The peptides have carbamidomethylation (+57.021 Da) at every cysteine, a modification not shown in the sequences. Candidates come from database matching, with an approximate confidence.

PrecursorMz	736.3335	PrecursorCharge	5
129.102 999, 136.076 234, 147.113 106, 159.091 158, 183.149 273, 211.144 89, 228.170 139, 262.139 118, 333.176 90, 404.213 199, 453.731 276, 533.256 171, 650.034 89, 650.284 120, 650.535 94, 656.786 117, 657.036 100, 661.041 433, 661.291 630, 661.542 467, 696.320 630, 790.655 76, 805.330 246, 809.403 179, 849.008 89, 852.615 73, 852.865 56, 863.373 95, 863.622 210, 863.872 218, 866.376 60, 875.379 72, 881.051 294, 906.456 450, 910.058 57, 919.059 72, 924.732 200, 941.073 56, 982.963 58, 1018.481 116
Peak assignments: none made
Peptide: unassigned

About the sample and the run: Peptides were generated by digestion with trypsin. Mass spectrometer Orbitrap Exploris 480, fragmentation HCD.